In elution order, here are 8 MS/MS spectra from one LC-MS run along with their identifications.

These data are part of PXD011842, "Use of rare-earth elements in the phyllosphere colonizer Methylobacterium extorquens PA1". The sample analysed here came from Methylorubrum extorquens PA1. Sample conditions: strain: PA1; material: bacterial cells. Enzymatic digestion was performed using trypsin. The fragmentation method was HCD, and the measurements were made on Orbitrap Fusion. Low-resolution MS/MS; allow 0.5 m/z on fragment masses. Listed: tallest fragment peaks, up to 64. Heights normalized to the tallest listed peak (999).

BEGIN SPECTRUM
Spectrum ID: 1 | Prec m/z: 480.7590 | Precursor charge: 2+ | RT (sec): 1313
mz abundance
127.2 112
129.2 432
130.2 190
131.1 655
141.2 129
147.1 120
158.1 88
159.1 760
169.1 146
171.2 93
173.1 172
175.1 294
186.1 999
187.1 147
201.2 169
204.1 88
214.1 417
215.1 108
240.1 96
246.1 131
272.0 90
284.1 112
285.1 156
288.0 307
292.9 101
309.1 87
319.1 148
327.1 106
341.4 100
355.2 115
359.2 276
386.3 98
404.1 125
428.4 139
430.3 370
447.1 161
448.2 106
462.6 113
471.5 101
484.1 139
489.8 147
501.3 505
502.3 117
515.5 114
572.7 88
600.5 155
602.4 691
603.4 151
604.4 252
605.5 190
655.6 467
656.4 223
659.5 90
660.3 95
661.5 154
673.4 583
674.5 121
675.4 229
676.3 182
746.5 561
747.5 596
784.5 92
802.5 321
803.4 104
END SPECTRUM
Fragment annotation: [(159.1, "b2"), (602.4, "y6"), (131.1, "a2"), (673.4, "y7"), (501.3, "y5"), (430.3, "y4"), (802.5, "y8"), (288.0, "b3"), (175.1, "y1"), (359.2, "y3 or b4"), (603.4, "y6 13C"), (246.1, "y2"), (674.5, "y7 13C"), (502.3, "y5 13C"), (803.4, "y8 13C"), (158.1, "y1-NH3")]
Top hit: SAEATAALAR [near certain]
Modifications: none
Calculated mass: 959.5036 Da
Backbone bonds with an ion: 7 of 9
Protein: Apolipoprotein A1/A4/E (KEC54_25680, A0AAX3WDI4)
Protein positions: 954-963
Organism: Methylorubrum extorquens

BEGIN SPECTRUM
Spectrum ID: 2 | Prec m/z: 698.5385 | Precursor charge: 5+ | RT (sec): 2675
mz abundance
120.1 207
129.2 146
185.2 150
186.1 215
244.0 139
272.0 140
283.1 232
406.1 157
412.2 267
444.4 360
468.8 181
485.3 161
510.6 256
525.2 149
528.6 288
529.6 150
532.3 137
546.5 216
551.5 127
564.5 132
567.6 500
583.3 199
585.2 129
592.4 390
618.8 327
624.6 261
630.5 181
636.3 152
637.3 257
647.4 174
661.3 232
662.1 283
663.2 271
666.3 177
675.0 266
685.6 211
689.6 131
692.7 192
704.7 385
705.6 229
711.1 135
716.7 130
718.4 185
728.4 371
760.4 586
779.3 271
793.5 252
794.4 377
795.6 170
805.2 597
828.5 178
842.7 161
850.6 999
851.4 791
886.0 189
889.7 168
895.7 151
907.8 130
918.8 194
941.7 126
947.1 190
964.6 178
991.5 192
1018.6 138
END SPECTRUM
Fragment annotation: [(850.6, "b15++"), (760.4, "y8"), (592.4, "y6"), (704.7, "b19+++"), (728.4, "b20+++"), (618.8, "b17+++ or y12++"), (120.1, "Imm-F"), (991.5, "b18++"), (889.7, "y9"), (895.7, "y18++"), (1018.6, "y10")]
Top hit: KEC(+57.02)GLHLHRPEGDVAPGQEAAAFEEPASAATSR [very likely]
Modifications: carbamidomethylation on C3
Calculated mass: 3487.6539 Da
Backbone bonds with an ion: 8 of 32
Protein: Adenosine 5'-phosphosulfate reductase (cysH, A0A1S1P297)
Protein positions: 230-262
Organism: Methylorubrum extorquens

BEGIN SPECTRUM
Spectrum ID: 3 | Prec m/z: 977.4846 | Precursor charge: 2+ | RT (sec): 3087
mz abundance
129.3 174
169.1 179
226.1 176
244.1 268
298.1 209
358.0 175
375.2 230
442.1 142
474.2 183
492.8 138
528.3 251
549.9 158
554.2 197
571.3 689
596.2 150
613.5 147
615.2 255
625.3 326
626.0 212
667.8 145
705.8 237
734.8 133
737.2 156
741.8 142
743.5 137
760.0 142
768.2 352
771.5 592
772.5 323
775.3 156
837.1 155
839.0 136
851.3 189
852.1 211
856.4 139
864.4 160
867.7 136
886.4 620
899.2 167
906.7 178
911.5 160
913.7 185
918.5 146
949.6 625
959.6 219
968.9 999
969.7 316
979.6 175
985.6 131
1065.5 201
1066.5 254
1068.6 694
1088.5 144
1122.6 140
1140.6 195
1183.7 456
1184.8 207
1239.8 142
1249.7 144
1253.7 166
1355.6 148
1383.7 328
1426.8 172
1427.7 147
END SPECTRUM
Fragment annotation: [(968.9, "precursor-H2O++"), (1068.6, "y9"), (571.3, "y5"), (886.4, "b9"), (771.5, "b8 or y14++"), (1183.7, "y10"), (1383.7, "b13"), (528.3, "b5"), (1184.8, "y10 13C"), (474.2, "y4"), (906.7, "y16++"), (1426.8, "y13"), (549.9, "b11++"), (1427.7, "y13 13C"), (856.4, "y7"), (985.6, "b10")]
Top hit: AANRDGADDVLWVPGQNR [very likely]
Modifications: none
Calculated mass: 1952.9453 Da
Backbone bonds with an ion: 8 of 17
Protein: Corrinoid adenosyltransferase (Mchl_1821, B7KV13)
Protein positions: 173-190
Organism: Methylorubrum extorquens

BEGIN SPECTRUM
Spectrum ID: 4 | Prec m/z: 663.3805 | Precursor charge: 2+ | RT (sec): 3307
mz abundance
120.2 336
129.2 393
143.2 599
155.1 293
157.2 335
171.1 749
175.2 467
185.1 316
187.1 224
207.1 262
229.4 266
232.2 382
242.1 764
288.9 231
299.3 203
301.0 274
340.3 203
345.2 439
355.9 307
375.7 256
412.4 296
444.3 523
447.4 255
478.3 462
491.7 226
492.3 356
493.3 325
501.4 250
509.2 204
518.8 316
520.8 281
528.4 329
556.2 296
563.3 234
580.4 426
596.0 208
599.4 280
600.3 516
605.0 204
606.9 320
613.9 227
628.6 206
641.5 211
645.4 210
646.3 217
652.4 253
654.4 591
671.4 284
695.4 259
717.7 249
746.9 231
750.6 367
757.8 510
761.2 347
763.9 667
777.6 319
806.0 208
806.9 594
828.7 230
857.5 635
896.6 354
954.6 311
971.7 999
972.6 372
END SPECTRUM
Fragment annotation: [(971.7, "y9"), (242.1, "b3"), (171.1, "b2"), (857.5, "y8"), (143.2, "a2"), (654.4, "precursor-H2O++"), (444.3, "y4"), (175.2, "y1"), (345.2, "y3"), (232.2, "y2"), (972.6, "y9 13C"), (157.2, "y1-H2O"), (671.4, "y6"), (509.2, "b6-NH3")]
Top hit: AVALNGEQVVLGR [near certain]
Modifications: none
Calculated mass: 1324.7463 Da
Backbone bonds with an ion: 9 of 12

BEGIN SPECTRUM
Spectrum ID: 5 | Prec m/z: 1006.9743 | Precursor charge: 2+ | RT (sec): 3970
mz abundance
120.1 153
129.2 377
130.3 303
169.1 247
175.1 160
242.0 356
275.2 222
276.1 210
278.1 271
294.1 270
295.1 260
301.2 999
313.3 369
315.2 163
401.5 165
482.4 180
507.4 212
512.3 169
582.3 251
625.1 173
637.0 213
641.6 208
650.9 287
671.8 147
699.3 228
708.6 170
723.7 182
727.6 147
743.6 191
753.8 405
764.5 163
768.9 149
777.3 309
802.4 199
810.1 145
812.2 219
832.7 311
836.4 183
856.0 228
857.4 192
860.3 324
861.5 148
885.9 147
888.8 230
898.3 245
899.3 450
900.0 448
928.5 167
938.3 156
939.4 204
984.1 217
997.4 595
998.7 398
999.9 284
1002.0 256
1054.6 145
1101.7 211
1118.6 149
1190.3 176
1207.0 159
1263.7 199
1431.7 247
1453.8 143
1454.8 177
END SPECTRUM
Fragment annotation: [(301.2, "y3"), (129.2, "y1-H2O"), (860.3, "y8"), (650.9, "b11++"), (582.3, "y6"), (1431.7, "b12"), (836.4, "a7"), (120.1, "Imm-F")]
Top hit: C(+57.02)PQPMHIDSSFMPLAPGK [very likely]
Modifications: carbamidomethylation on C1
Calculated mass: 2011.9318 Da
Backbone bonds with an ion: 4 of 17
Protein: Amidinotransferase (gatm, A0A1S1P0T0)
Protein positions: 271-288
Organism: Methylorubrum extorquens

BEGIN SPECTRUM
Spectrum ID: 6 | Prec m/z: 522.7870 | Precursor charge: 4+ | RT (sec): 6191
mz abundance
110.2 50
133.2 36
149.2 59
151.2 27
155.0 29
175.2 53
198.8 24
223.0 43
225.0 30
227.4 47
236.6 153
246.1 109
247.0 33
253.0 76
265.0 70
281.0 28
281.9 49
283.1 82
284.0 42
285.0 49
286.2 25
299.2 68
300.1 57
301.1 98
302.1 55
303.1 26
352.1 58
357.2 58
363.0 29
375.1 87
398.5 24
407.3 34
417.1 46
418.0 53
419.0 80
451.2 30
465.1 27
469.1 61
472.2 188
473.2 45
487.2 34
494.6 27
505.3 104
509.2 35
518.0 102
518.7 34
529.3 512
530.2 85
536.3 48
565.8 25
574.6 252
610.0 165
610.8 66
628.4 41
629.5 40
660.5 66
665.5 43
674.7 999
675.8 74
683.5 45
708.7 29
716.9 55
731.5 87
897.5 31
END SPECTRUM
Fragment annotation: [(674.7, "b12++"), (529.3, "y5"), (574.6, "b10++"), (472.2, "y4"), (610.0, "b11++"), (236.6, "y4++"), (246.1, "y2"), (518.0, "b9++"), (375.1, "y3"), (530.2, "y5 13C"), (253.0, "b2"), (352.1, "b3"), (357.2, "y3-H2O"), (175.2, "y1"), (536.3, "b5"), (473.2, "y4 13C"), (628.4, "y6"), (897.5, "b8")]
Top hit: HDVIAFLTHLAEIVGPEAR [near certain]
Modifications: none
Calculated mass: 2087.1164 Da
Backbone bonds with an ion: 14 of 18

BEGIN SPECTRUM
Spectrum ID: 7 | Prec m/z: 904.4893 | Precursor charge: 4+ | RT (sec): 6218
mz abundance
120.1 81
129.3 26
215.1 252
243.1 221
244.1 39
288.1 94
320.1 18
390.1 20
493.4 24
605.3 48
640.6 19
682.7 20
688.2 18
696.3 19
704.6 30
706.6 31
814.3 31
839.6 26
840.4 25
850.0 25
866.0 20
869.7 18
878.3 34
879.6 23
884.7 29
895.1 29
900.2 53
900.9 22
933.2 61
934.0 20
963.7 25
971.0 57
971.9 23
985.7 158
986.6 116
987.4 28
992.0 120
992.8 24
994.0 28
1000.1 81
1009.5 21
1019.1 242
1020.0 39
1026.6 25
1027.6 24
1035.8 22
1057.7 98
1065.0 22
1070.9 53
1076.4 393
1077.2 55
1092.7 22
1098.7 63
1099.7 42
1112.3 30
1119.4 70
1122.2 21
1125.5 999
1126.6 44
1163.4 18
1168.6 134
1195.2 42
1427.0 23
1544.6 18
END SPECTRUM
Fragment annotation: [(1076.4, "y31+++"), (215.1, "a2"), (243.1, "b2"), (985.7, "y9"), (992.0, "y19++"), (986.6, "y9 13C"), (288.1, "y2"), (120.1, "Imm-F"), (900.2, "precursor-H2O++++"), (605.3, "y5"), (1195.2, "b23++"), (878.3, "y16++"), (814.3, "y15++"), (704.6, "y6"), (493.4, "y9++"), (1427.0, "y13"), (390.1, "b3")]
Top hit: LEFGDGSIDVTREVDGGLQTVSLKLPAIVTTDLR [very likely]
Modifications: none
Calculated mass: 3613.9203 Da
Backbone bonds with an ion: 11 of 33
Protein: Electron transfer flavoprotein subunit beta (etfB, A0A2N9AUN4)
Protein positions: 146-179
Organism: Methylorubrum extorquens

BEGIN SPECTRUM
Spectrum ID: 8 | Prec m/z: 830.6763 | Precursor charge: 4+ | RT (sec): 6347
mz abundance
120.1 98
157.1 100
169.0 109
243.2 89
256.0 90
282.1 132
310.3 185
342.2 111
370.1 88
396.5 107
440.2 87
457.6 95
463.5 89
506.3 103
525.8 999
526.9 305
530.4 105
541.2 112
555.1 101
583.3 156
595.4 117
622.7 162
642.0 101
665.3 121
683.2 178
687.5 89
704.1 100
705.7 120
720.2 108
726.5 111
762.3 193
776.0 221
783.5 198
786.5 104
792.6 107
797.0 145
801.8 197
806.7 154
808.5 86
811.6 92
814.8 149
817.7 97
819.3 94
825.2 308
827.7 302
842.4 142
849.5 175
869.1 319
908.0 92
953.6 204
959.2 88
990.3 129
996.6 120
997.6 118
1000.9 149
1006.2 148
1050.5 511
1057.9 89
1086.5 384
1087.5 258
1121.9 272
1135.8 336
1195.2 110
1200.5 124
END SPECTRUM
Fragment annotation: [(525.8, "y9++"), (1050.5, "y9"), (1086.5, "b19++"), (1135.8, "b20++"), (783.5, "y6"), (762.3, "b6"), (1200.5, "b10"), (120.1, "Imm-F"), (908.0, "b15++"), (1057.9, "b18++")]
Top hit: RLDDDFLDPLVFRPDSVLGVPGLMNAYER [near certain]
Modifications: none
Calculated mass: 3318.6707 Da
Backbone bonds with an ion: 7 of 28
Protein: Circularly permuted type 2 ATP-grasp protein (BK022_10335, A0A1S1P613)
Protein positions: 280-308
Organism: Methylorubrum extorquens